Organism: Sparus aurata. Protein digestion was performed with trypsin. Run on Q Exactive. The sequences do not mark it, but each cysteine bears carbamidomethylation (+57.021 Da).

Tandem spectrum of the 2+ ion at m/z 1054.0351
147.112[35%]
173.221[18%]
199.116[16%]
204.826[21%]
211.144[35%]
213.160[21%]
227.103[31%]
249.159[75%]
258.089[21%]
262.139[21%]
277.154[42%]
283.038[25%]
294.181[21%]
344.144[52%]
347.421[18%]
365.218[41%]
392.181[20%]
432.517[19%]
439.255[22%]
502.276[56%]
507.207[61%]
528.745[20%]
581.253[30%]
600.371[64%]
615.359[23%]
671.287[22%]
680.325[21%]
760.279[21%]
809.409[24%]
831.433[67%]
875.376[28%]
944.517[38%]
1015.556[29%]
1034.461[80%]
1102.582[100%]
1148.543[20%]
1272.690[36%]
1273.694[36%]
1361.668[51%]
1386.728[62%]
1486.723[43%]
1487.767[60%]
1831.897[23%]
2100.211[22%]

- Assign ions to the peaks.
  y1 +K: 147.112
y2 +F: 294.181
y3 +A: 365.218
y4 +H: 502.276
y5 +L: 615.359
y7 +SE: 831.433
y8 +L: 944.517
y9 +A: 1015.556
y10 +S: 1102.582
y12 +GL: 1272.690
y13 +N: 1386.728
b2 +YI: 277.154
b3 +D: 392.181
b4 +D: 507.207
b8-NH3: 875.376
a2: 249.159
internal IDD: 344.144
y12 M+1: 1273.694

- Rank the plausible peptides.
  YIDDLTNGLSALSELHAFK
Assignment confidence: 0.99

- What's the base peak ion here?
  The ion observed at m/z 1102.582 is y10. It represents the last 10 residues (SALSELHAFK), charge 1+.